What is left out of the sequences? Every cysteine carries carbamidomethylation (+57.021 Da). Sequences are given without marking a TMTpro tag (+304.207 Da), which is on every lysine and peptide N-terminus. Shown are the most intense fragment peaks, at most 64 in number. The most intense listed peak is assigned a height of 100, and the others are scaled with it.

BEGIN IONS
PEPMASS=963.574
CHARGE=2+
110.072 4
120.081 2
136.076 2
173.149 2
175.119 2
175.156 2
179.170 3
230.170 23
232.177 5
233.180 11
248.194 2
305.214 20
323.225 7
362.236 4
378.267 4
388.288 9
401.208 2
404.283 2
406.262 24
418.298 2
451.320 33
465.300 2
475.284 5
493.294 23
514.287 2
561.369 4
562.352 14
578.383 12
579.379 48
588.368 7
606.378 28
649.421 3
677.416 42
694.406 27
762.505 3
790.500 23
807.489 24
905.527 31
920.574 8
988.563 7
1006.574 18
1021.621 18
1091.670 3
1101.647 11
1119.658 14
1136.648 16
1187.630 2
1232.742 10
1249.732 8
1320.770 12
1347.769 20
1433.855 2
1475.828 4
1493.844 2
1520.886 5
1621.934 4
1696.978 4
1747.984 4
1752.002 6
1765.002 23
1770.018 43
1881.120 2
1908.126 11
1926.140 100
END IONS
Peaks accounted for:
- 451.320: y1
- 579.379: y2
- 694.406: y3
- 807.489: y4
- 920.574: y5
- 1021.621: y6
- 1136.648: y7
- 1249.732: y8
- 1320.770: y9
- 1433.855: y10
- 1520.886: y11
- 406.262: b1
- 493.294: b2
- 606.378: b3
- 677.416: b4
- 790.500: b5
- 905.527: b6
- 1006.574: b7
- 1119.658: b8
- 1232.742: b9
- 1347.769: b10
- 1475.828: b11
- 561.369: y2-H2O
- 562.352: y2-NH3
- 475.284: b2-H2O
- 588.368: b3-H2O
- 988.563: b7-H2O
- 1101.647: b8-H2O
- 378.267: a1
- 465.300: a2
- 578.383: a3
- 649.421: a4
- 762.505: a5
- 1091.670: a8
- 1926.140: precursor
- 305.214: cleaved tag
Interpretation: TSIAIDTIIN[+0.9840]QK
Certainty: 99%
Molecular formula: C73[13C]14H150N16[15N]4O27
Monoisotopic mass: 1925.1330 Da
Cleavages seen: 11 of 11
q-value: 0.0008
Protein match: ATP synthase subunit alpha (ATP5F1A, A0A9F2WLS9)
Residues: 219-230
Measured neutral mass: 1925.133 Da
Residues whose order the peaks leave open: none

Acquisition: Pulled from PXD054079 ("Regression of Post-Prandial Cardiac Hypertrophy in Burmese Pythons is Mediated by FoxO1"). Origin (species): Python bivittatus. Sample details: material: heart ventricle tissue; mixed: pooled feeding timepoints (TMT multiplex). The proteins had been digested by trypsin. The instrument was Q Exactive HF-X. Where isotope peaks gave a fragment's charge, it was converted to its singly charged m/z.